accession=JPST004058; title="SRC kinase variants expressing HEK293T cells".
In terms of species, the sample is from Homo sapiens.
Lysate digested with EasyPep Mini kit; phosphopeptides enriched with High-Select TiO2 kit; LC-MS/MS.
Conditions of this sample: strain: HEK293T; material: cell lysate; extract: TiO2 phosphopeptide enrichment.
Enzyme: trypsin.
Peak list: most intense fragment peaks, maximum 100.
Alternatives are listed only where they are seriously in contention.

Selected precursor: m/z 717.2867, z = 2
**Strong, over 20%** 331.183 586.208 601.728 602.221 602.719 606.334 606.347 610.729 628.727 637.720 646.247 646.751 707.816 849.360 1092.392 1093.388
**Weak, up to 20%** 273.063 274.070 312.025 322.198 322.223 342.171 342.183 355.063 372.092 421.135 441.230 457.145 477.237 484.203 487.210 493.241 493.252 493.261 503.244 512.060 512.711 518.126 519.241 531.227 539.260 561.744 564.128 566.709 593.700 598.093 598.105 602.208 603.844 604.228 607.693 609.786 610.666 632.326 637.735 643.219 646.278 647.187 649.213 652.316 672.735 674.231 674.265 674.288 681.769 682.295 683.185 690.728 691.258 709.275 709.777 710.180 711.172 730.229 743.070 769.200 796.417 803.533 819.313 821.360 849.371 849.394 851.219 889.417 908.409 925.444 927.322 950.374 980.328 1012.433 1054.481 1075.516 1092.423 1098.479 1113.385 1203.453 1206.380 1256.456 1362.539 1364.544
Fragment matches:
| m/z | ion |
|---|---|
| 493.252 | y4 |
| 606.334 | y5 +L |
| 849.371 | y6 +Y(ph) |
| 1092.392 | y7 +Y(ph) |
| 610.729 | y8++ +Q |
| 646.247 | y9++ +A |
| 1362.539 | y10 +A |
| 681.769 | y10++ |
| 342.171 | b4 |
| 602.221 | y8-NH3++ |
| 637.735 | y9-NH3++ |
| 980.328 | b8-H2O |
| 602.719 | y8-NH3++ 13C |
| 1093.388 | y7 13C |
Possible sequences: {"AAAQY(ph)Y(ph)LGNFR": "confident, 99%"}
Modified residues: phosphorylation on Y5 and phosphorylation on Y6
Molecular formula: C59H86N16O22P2
Calculated monoisotopic mass: 1432.5578 Da
Backbone bonds with an ion: 7 of 10
Protein: Tetratricopeptide repeat protein 4 (TTC4, O95801)
Organism: Homo sapiens
Measured neutral mass: 1432.559 Da
Order not shown by the fragments: G8-R11